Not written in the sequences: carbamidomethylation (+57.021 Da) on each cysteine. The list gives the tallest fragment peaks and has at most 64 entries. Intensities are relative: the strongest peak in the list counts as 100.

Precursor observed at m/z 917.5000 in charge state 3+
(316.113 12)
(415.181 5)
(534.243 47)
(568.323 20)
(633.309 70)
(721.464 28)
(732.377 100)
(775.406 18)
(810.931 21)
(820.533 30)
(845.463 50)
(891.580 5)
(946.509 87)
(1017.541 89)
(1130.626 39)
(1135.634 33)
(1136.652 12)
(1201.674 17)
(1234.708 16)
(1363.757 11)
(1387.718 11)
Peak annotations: 534.243 is y4, 633.309 is y5 +V, 732.377 is y6 +V, 845.463 is y7 +L, 946.509 is y8 +T, 1017.541 is y9 +A, 1130.626 is y10 +L, 1201.674 is y11 +A, 1387.718 is y13 +GE, 721.464 is b7, 820.533 is b8 +V, 891.580 is b9 +A, 1135.634 is b11 +ED, 568.323 is b11(2+), 1234.708 is b12 +V, 1363.757 is b13 +E, 775.406 is b15(2+) +GE, 810.931 is b16(2+) +A, 316.113 is int(AED), 415.181 is int(VAED)
ID: AGRPLLIVAEDVEGEALATLVVNNMR, probability 99%
Chemical formula: C119H204N34O38S; Calculated mass: 2749.4796 Da; Precursor error: -0.5 ppm; Bond coverage: 14 of 25; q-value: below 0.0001; From protein: Chaperonin GroEL (groEL, Q88N55); Location: 243-268; Neutral mass: 2749.478 Da; Stretches of unproven order: A1-I7, E10-D11, G14-E15, N23-R26

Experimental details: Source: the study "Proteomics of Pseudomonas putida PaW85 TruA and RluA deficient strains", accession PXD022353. Derived from Pseudomonas putida KT2440. Sample details: strain: PaW85 (KT2440 isogenic); material: whole cells; genotype: wild type; medium: M9 glucose + casamino acids; time: mid-log phase. Peptides were produced with trypsin as the protease. For these measurements the instrument was LTQ Orbitrap XL.